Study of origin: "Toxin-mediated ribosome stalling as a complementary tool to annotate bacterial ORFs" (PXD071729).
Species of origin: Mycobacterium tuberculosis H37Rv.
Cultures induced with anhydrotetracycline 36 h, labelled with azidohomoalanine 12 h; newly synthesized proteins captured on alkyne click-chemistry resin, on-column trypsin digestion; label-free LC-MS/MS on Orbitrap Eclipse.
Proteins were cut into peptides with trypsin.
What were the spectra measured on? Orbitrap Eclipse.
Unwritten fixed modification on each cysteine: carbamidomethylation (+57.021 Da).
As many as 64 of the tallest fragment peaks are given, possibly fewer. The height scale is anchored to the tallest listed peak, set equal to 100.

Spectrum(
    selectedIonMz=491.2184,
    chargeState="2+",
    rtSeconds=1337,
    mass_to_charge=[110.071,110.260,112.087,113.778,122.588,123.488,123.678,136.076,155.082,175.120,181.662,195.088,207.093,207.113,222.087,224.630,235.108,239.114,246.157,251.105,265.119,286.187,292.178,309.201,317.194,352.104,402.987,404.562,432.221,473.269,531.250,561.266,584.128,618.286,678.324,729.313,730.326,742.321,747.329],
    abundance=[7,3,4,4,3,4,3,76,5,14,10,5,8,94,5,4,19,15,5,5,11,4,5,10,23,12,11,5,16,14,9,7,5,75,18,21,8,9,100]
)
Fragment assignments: 112.087: immonium R-NH3, 136.076: immonium Y, 175.120: y1+, 207.113: a2+, 235.108: b2+, 246.157: y2+, 317.194: y3+, 432.221: y4+, 561.266: y5+, 618.286: y6+, 729.313: y7-H2O+, 747.329: y7+
Match: AYEGEDAAR (0.99)
PTMs: none
Calculated monoisotopic mass: 980.4199 Da
Precursor mass error: +2.3 ppm
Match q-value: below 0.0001
Protein: Probable O-antigen/lipopolysaccharide transport ATP-binding protein ABC transporter RfbE (rfbE, P72047)
Location: 247-255
Observed mass: 980.422 Da
Residues whose order the peaks leave open: A1-Y2